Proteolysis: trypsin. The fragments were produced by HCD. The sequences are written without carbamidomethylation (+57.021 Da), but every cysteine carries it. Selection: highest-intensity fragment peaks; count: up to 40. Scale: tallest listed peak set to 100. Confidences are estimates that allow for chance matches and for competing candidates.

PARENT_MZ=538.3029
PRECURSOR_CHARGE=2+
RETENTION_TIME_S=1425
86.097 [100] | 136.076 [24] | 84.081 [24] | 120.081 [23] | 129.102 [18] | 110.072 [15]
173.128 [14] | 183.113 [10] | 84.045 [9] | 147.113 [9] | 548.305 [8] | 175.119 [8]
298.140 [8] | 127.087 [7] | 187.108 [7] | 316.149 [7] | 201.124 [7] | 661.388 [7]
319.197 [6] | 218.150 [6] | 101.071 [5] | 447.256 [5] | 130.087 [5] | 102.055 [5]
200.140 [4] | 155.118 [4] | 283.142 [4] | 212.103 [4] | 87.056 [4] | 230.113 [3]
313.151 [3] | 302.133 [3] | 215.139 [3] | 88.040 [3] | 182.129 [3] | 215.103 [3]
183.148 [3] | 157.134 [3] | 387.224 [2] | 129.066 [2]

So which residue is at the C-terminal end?
K, lysine.

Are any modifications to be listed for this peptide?
No, nothing to report.

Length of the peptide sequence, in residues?
It contains 11 residues.

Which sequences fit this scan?
LSDVLTGATAK, probability 99%

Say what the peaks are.
immonium K-NH3 = 84.081 | immonium L/I = 86.097 | immonium D = 88.040 | internal GA-CO = 101.071 | internal GA = 129.066 | y1-H2O+ = 129.102 | y1-NH3+ = 130.087 | y1+ = 147.113 | a2+ = 173.128 | b2-H2O+ = 183.113 | internal DV-CO = 187.108 | y2-H2O+ = 200.140 | b2+ = 201.124 | internal TGA-H2O = 212.103 | internal DV = 215.103 | internal LT = 215.139 | y2+ = 218.150 | internal TGA = 230.113 | b3-H2O+ = 298.140 | internal SDV = 302.133 | b3+ = 316.149 | y3+ = 319.197 | y5+ = 447.256 | y6+ = 548.305 | y7+ = 661.388